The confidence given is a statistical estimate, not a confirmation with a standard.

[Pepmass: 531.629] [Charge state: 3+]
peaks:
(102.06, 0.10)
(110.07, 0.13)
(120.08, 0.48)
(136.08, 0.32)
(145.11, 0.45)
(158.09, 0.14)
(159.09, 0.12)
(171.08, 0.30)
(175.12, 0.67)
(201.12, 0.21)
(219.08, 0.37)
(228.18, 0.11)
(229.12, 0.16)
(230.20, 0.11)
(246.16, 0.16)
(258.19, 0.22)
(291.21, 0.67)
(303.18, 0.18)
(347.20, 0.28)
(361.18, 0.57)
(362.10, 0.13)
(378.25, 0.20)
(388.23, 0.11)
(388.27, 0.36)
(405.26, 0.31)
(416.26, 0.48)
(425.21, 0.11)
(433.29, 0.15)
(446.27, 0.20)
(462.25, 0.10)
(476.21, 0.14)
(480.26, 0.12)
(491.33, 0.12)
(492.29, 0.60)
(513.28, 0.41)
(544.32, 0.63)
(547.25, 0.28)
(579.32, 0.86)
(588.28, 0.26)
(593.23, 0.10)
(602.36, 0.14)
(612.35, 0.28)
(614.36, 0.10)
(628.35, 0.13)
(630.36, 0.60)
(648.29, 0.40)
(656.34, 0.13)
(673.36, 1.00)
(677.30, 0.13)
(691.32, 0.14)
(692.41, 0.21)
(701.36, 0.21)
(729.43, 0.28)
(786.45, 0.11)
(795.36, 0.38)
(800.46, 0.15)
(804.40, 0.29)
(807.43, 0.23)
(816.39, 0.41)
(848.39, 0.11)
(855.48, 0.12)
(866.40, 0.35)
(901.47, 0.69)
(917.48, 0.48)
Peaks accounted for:
mz,ion
102.06,imm(E)
145.11,cleaved tag
291.21,y1
303.18,b2
388.23,y2-NH3
388.27,a3
405.26,y2
416.26,b3
492.29,y3
544.32,b4
579.32,y4
656.34,b5-NH3
673.36,b5
692.41,y5
786.45,b6
807.43,y6
901.47,b7
Candidate sequences:
1. (+144.10)-ASLQELDLSSNK(+144.10)	99%
Mods: an iTRAQ 4-plex tag on the N-terminus and an iTRAQ 4-plex tag on K12; Monoisotopic mass: 1591.8661 Da; Matched intensity: 39%; Protein match: Ribonuclease inhibitor (Rnh1, Q91VI7); Protein's organism: Mus musculus; Order not shown by the fragments: A1-S2

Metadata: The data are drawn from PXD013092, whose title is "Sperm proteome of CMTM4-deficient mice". Sampled organism(s): Mus musculus. Experimental condition: material: sperm; itraq mix: Cmtm4 knockout and wild type. Digested with trypsin. Source instrument: Q Exactive.